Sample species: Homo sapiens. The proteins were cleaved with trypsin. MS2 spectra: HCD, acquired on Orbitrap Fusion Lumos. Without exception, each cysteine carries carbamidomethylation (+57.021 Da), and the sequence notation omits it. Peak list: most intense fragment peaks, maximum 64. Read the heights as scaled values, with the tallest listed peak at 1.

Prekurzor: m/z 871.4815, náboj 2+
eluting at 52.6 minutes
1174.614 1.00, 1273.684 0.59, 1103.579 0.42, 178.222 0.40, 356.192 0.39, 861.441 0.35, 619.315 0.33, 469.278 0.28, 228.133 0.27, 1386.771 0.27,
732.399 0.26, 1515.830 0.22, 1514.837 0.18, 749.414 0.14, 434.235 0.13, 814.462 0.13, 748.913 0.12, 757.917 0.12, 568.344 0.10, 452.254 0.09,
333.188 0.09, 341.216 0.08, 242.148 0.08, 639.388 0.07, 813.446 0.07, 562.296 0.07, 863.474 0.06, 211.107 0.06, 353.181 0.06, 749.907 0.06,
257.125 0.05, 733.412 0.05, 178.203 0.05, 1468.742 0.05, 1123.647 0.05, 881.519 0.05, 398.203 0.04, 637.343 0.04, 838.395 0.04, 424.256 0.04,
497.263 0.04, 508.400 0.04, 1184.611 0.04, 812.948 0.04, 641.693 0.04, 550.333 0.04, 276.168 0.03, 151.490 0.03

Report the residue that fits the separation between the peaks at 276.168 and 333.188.
Measured gap 57.020 versus residue mass 57.021: a match to glycine (G).

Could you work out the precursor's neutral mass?
1740.948 Da, where the mass equals 2 times (m/z − 1.00728).

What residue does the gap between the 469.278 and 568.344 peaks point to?
The spacing of 99.066 matches valine (V), whose residue mass is 99.068.

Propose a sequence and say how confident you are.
{"VQQLVAK[+114.0429]ELGQTGTR": "very strong, 99%"}

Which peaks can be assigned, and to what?
211.107 -> b(2)-NH3, 228.133 -> b(2), 242.148 -> int QL, 257.125 -> int QQ, 276.168 -> y(2), 333.188 -> y(3), 341.216 -> int QLV, 356.192 -> b(3), 434.235 -> y(4), 452.254 -> b(4)-NH3, 469.278 -> b(4), 550.333 -> b(5)-H2O, 562.296 -> y(5), 568.344 -> b(5), 619.315 -> y(6), 637.343 -> y(11)++, 639.388 -> b(6), 732.399 -> y(7), 748.913 -> y(13)-H2O++, 749.414 -> y(13)-H2O++ 13C, 757.917 -> y(13)++, 812.948 -> y(14)-H2O++, 813.446 -> y(14)-H2O++ 13C, 861.441 -> y(8), 881.519 -> b(7), 1103.579 -> y(9), 1123.647 -> b(9), 1174.614 -> y(10), 1273.684 -> y(11), 1386.771 -> y(12), 1514.837 -> y(13), 1515.830 -> y(13) 13C

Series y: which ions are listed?
y2, y3, y4, y5, y6, y7, y8, y9, y10, y11, y12 and y13.

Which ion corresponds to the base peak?
The identity of the m/z 1174.614 peak is y(10): the last 10 residues (AKELGQTGTR), charge 1+.